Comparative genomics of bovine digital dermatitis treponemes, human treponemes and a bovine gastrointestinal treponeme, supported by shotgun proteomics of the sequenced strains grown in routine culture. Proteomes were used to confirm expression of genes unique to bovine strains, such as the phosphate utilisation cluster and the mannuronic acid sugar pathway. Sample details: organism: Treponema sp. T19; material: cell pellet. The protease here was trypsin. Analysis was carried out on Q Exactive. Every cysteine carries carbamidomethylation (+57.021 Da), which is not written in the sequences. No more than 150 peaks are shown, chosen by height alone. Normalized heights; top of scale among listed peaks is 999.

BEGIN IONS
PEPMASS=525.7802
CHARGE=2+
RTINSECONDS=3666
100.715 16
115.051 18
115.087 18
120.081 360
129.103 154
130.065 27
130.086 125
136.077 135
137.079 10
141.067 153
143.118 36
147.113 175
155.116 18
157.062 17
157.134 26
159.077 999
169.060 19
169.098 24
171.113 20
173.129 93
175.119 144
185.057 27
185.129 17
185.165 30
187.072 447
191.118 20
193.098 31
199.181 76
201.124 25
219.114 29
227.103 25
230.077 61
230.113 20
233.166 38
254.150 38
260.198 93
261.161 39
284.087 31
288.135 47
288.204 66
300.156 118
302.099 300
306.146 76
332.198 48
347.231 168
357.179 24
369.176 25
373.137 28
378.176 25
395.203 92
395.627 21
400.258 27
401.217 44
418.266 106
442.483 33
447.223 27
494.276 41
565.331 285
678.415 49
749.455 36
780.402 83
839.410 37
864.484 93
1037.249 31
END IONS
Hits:
1. DADALFASLK	0.99
Modified residues: none
Chemical formula: C47H75N11O16
Error: +6.2 ppm
Matched intensity: 74%
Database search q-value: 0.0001
Protein: Ribose/galactose/methyl galactoside import ATP-binding protein (HMPREF9195_01200, A0AA87NM07)
Observed mass: 1049.546 Da
Order not fixed by the main ion series: D1-A2
Peak identities: 147.113 (y1) | 260.198 (y2) | 347.231 (y3) | 418.266 (y4) | 565.331 (y5) | 678.415 (y6) | 749.455 (y7) | 864.484 (y8) | 187.072 (b2) | 302.099 (b3) | 373.137 (b4) | 129.103 (y1-H2O) | 130.086 (y1-NH3) | 400.258 (y4-H2O) | 169.060 (b2-H2O) | 284.087 (b3-H2O) | 159.077 (a2) | 157.134 (int AL-CO) | 173.129 (int SL-CO) | 185.129 (int AL) | 191.118 (int FA-CO) | 201.124 (int SL) | 219.114 (int FA) | 233.166 (int LF-CO) | 261.161 (int LF) | 288.135 (int FAS-H2O) | 300.156 (int DAL) | 306.146 (int FAS) | 332.198 (int ALF) | 447.223 (int DALF) | 120.081 (F immonium)